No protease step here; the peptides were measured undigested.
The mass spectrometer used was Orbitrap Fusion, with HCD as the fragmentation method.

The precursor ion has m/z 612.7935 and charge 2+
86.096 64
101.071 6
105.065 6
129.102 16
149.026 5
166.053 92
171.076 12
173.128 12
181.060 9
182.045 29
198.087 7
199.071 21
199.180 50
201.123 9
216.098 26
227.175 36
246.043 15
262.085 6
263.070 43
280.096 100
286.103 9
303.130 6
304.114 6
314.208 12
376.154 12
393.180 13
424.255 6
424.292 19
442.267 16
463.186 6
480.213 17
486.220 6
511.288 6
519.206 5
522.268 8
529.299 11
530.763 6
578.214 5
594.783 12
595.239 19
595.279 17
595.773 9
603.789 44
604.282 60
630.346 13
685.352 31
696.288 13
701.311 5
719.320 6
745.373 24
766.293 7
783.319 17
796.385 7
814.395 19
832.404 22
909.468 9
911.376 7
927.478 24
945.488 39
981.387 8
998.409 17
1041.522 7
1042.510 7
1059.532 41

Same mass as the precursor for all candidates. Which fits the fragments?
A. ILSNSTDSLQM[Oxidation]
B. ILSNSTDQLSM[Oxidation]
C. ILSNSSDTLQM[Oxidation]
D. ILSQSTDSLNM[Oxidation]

D, that is, ILSQSTDSLNM[Oxidation].

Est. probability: 0.99
Peaks accounted for:
* 86.10 = imm L/I
* 101.07 = imm Q
* 166.05 = y1
* 173.13 = internal-LS-28
* 199.18 = a2
* 201.12 = internal-LS
* 216.10 = y2-64
* 227.18 = b2
* 262.09 = y2-18
* 263.07 = y2-17
* 280.10 = y2
* 286.10 = internal-STD-18
* 303.13 = internal-SQS
* 304.11 = internal-STD
* 314.21 = b3
* 376.15 = y3-17
* 393.18 = y3
* 424.26 = b4-18
* 442.27 = b4
* 463.19 = y4-17
* 480.21 = y4
* 511.29 = b5-18
* 529.30 = b5
* 578.21 = y5-17
* 595.24 = y5
* 603.79 = prec-18^2
* 604.28 = prec-17^2
* 630.35 = b6
* 696.29 = y6
* 719.32 = y7-64
* 745.37 = b7
* 766.29 = y7-17
* 783.32 = y7
* 814.40 = b8-18
* 832.40 = b8
* 911.38 = y8
* 927.48 = b9-18
* 945.49 = b9
* 981.39 = y9-17
* 998.41 = y9
* 1041.52 = b10-18
* 1042.51 = b10-17
* 1059.53 = b10